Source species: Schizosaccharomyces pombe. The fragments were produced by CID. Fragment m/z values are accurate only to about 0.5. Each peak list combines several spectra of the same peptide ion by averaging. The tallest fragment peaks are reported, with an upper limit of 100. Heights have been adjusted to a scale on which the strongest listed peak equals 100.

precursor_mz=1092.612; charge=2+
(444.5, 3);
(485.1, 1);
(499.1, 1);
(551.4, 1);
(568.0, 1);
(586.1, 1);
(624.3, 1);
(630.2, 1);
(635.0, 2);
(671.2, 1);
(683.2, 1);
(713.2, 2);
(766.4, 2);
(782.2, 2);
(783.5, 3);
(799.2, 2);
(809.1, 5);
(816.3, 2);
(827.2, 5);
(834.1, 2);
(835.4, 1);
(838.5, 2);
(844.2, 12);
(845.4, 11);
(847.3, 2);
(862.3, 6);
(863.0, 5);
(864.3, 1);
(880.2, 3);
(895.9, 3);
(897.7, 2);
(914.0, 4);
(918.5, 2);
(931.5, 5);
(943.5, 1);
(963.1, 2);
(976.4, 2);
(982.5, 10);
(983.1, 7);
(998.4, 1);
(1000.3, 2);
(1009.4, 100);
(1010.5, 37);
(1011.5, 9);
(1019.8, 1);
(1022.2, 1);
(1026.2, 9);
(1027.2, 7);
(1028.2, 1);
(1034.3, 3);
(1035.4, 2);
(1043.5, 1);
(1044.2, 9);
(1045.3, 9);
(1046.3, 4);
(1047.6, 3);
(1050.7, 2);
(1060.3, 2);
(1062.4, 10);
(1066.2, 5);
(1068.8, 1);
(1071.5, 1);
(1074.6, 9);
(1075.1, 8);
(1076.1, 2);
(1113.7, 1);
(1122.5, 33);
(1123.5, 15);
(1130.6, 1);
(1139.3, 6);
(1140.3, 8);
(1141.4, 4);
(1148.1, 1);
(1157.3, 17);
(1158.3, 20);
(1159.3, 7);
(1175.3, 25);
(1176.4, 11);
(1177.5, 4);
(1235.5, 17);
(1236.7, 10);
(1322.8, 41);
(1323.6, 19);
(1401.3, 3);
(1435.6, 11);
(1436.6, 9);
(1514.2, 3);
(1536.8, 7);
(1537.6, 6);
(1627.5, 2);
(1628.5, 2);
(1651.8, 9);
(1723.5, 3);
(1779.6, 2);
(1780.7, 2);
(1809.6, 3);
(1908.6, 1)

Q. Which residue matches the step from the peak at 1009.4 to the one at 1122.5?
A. Difference 113.1, in line with leucine or isoleucine (L/I) (residue mass 113.1).

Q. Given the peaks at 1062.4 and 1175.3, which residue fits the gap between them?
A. Observed difference: 112.9. Matching residue: leucine or isoleucine (L/I). Residue mass: 113.1.

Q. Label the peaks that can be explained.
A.
y_7: 783.5
b_8-18: 844.2
b_8: 862.3
y_18^2+: 982.5
y_9: 1009.4
y_9 isotope: 1010.5
a_10: 1034.3
b_10-18: 1044.2
b_10-17: 1045.3
b_10-17 isotope: 1046.3
b_10: 1062.4
y_10: 1122.5
y_10 isotope: 1123.5
b_11-18: 1157.3
b_11-17: 1158.3
b_11-17 isotope: 1159.3
b_11: 1175.3
b_11 isotope: 1176.4
y_11: 1235.5
y_11 isotope: 1236.7
y_12: 1322.8
b_13: 1401.3
y_13: 1435.6
y_13 isotope: 1436.6
y_14: 1536.8

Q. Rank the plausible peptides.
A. YGPSENTLSLIPELLLSPIK
Chance of being right: 99%

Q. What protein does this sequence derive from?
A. Cytoskeletal protein syp1 (syp1, O43059), residues 617 to 636.

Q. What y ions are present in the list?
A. y7, y9, y10, y11, y12, y13, y14 and y18.

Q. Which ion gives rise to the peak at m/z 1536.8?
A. Peak m/z 1536.8 -> y_14: the last 14 residues (TLSLIPELLLSPIK), charge 1+.